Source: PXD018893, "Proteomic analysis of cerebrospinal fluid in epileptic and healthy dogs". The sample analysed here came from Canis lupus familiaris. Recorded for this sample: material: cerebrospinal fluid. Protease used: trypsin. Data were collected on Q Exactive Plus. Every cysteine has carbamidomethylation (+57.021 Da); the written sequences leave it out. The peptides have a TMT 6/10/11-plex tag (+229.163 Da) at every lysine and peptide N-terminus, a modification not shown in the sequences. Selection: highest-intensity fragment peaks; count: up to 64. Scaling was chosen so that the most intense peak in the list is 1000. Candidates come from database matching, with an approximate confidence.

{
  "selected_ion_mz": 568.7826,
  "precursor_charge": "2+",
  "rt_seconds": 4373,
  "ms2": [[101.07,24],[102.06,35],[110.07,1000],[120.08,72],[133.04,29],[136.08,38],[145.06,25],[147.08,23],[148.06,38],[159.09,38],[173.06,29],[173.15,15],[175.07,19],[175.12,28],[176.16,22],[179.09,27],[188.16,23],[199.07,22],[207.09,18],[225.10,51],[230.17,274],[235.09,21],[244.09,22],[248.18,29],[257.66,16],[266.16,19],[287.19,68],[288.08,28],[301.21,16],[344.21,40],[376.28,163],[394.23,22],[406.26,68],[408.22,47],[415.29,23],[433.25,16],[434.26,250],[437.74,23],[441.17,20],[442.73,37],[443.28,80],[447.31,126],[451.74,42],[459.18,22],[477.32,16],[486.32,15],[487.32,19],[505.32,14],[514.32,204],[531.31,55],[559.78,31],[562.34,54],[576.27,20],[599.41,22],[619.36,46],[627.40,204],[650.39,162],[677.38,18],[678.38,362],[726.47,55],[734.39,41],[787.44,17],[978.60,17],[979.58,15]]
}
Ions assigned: {"148.06": "y1 +E", "235.09": "y2 +S", "459.18": "y4 +HS", "287.19": "b1 +G", "434.26": "b2 +F", "531.31": "b3 +P", "678.38": "b4 +F", "408.22": "b5^2 +H", "451.74": "b6^2 +S", "441.17": "y4-H2O", "442.73": "b6-H2O^2", "406.26": "a2", "650.39": "a4", "559.78": "precursor-H2O^2", "147.08": "internal SS-CO", "175.07": "internal SS", "207.09": "internal HS-H2O", "225.10": "internal HS", "102.06": "imm E", "110.07": "imm H", "120.08": "imm F", "230.17": "intact tag"}
Candidates, best first:
- GFPFHSSE (confidence 99%)
Modified residues: only the fixed ones; Chemical formula: C50[13C]4H74N11[15N]O15; Explained intensity: 61%; Bonds covered: 7 of 7; Observed mass: 1135.551 Da; Specificity: one end was not made by the enzyme